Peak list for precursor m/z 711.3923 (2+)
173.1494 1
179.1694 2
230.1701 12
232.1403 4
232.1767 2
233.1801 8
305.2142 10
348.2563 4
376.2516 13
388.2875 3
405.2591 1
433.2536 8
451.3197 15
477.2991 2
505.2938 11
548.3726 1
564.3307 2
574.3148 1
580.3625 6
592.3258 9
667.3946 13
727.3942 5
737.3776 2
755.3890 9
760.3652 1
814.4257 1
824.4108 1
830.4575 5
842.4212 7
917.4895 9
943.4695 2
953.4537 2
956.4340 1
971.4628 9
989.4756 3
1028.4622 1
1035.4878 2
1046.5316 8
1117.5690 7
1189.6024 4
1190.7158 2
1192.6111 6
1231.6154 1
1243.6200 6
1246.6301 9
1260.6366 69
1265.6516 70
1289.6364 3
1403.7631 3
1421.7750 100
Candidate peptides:
#1 [+304.2071]-AESYSEK[+304.2071] (confidence 99%)
Molecular formula: C50[13C]14H102N10[15N]4O21
Precursor mass error: +0.4 ppm
Backbone bonds with an ion: 6 of 6
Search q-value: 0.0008
Protein match: Protein ADP-ribosylarginine hydrolase-like protein 1 isoform X1 (ADPRHL1, A0A9F5MPV3)
Residues: 1748-1754
Taxon: Python bivittatus
Residues whose order the peaks leave open: none
Peak identities:
- 451.32: y1
- 580.36: y2
- 667.39: y3
- 830.46: y4
- 917.49: y5
- 1046.53: y6
- 376.25: b1
- 505.29: b2
- 592.33: b3
- 755.39: b4
- 842.42: b5
- 971.46: b6
- 574.31: b3-H2O
- 737.38: b4-H2O
- 824.41: b5-H2O
- 953.45: b6-H2O
- 348.26: a1
- 477.30: a2
- 564.33: a3
- 727.39: a4
- 814.43: a5
- 943.47: a6
- 1421.78: precursor
- 305.21: whole tag

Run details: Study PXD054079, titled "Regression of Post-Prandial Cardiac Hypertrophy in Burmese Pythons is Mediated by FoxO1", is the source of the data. Derived from Python bivittatus. The peptides result from digestion with trypsin. Which instrument? Q Exactive HF-X. Where isotope peaks gave a fragment's charge, it was converted to its singly charged m/z.